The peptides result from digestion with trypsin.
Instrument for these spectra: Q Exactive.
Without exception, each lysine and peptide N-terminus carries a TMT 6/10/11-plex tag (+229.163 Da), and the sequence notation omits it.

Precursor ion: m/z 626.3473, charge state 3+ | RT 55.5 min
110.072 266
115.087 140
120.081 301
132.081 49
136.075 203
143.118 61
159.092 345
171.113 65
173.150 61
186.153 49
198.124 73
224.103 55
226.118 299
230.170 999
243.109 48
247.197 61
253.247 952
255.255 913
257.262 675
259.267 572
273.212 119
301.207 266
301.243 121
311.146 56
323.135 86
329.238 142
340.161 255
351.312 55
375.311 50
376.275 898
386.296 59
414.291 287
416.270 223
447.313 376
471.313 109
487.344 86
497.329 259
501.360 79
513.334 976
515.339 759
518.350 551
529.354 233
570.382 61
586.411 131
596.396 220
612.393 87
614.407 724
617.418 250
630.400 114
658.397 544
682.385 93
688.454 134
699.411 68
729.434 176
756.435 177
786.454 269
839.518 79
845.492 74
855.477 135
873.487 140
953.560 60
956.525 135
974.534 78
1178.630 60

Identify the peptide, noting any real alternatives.
VSIEAGSTFGWHK [0.99]

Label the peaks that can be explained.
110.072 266 H immonium
115.087 140 unassigned
120.081 301 F immonium
132.081 49 unassigned
136.075 203 unassigned
143.118 61 unassigned
159.092 345 W immonium
171.113 65 unassigned
173.150 61 unassigned
186.153 49 unassigned
198.124 73 unassigned
224.103 55 unassigned
226.118 299 unassigned
230.170 999 intact tag
243.109 48 unassigned
247.197 61 unassigned
253.247 952 unassigned
255.255 913 unassigned
257.262 675 unassigned
259.267 572 unassigned
273.212 119 unassigned
301.207 266 unassigned
301.243 121 a1
311.146 56 unassigned
323.135 86 unassigned
329.238 142 b1
340.161 255 unassigned
351.312 55 unassigned
375.311 50 unassigned
376.275 898 y1
386.296 59 unassigned
414.291 287 unassigned
416.270 223 b2
447.313 376 unassigned
471.313 109 unassigned
487.344 86 unassigned
497.329 259 unassigned
501.360 79 a3
513.334 976 y2
515.339 759 unassigned
518.350 551 unassigned
529.354 233 b3
570.382 61 unassigned
586.411 131 unassigned
596.396 220 unassigned
612.393 87 unassigned
614.407 724 unassigned
617.418 250 unassigned
630.400 114 a4
658.397 544 b4
682.385 93 y3-NH3
688.454 134 unassigned
699.411 68 y3
729.434 176 b5
756.435 177 y4
786.454 269 b6
839.518 79 unassigned
845.492 74 a7
855.477 135 b7-H2O
873.487 140 b7
953.560 60 unassigned
956.525 135 b8-H2O
974.534 78 b8
1178.630 60 b10

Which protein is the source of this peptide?
transketolase (KIW84_066448, A0A9D4WI64, Pisum sativum), residues 682 to 694.